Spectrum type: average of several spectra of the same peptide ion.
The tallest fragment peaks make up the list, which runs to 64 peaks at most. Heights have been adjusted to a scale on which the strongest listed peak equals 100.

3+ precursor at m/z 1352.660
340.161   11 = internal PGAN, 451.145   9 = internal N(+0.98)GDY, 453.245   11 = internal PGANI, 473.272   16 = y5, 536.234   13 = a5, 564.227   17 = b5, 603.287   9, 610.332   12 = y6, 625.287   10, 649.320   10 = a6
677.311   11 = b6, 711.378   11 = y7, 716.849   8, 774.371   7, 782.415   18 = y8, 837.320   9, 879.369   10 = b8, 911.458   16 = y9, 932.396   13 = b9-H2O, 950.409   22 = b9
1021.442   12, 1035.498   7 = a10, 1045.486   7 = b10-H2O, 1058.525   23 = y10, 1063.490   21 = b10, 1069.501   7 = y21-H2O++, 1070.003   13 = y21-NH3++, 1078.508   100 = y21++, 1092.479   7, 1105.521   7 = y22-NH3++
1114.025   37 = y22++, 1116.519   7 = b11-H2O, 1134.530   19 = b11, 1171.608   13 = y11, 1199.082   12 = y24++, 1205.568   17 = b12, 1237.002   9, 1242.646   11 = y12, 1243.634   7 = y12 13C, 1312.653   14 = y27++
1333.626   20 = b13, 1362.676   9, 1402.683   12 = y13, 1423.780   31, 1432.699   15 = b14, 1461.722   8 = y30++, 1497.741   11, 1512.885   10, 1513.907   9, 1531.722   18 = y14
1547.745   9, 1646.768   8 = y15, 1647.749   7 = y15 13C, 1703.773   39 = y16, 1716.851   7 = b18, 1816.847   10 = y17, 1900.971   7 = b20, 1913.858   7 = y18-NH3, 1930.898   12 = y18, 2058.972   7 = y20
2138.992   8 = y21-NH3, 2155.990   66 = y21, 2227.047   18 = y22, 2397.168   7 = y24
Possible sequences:
- LN(+0.98)GDYISDALAAQVGGIGIAPGANIGDEC(+57.02)ALFEATHGTAPK | very high
Modified residues: deamidation on N2 and carbamidomethylation on C29
Monoisotopic mass: 4054.9582 Da
Matched intensity: 84%
Bonds covered: 28 of 40
Taxon: Escherichia coli

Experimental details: The analysed material came from Escherichia coli. Fragmentation by HCD.